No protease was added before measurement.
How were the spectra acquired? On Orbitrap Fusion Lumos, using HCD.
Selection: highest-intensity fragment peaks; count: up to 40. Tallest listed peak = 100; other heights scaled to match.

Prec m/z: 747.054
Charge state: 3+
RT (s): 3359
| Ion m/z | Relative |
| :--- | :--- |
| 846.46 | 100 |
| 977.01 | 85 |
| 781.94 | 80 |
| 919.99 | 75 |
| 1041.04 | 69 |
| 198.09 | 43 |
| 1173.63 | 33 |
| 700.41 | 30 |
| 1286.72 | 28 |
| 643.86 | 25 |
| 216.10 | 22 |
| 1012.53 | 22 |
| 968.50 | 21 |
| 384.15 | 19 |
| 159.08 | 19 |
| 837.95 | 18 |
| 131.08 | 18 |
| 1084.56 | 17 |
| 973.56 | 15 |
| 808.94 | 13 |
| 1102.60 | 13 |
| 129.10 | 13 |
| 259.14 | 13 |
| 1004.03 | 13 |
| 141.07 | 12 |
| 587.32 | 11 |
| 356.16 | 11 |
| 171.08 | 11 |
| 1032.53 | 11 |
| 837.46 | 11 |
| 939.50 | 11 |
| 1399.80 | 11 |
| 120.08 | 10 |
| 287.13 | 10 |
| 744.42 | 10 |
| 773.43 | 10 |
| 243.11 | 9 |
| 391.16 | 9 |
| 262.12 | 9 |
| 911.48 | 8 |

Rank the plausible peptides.
ASGANFEYIIAEKRGKNNTVG
Chance of being right: 0.99

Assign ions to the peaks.
846.46,y15++
977.01,y17++
781.94,y14++
919.99,y16++
1041.04,y19++
198.09,b3-H2O
1173.63,y11
700.41,y13++
1286.72,y12
643.86,y12++
216.10,b3
1012.53,y18++
968.50,y17-NH3++
384.15,b5-NH3
159.08,b2
837.95,y15-NH3++
131.08,a2
1084.56,y20++
973.56,y9
1102.60,y10
259.14,a4
1004.03,y18-NH3++
141.07,b2-H2O
587.32,y11++
1032.53,y19-NH3++
837.46,y15-H2O++
1399.80,y13
120.08,imm F
287.13,b4
773.43,y14-NH3++
243.11,int GAN
391.16,int NFE
262.12,int NF
911.48,y16-NH3++

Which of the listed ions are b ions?
b2, b3 and b4.

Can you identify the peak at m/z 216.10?
Ion: b3. m/z: 216.10. Corresponds to the first 3 residues (ASG), charge 1+.

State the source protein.
Enoyl-CoA hydratase, mitochondrial (ECHS1, P30084), residues 28 to 48.

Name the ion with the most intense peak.
That's y15++ at m/z 846.46, in other words the last 15 residues (EYIIAEKRGKNNTVG), charge 2+.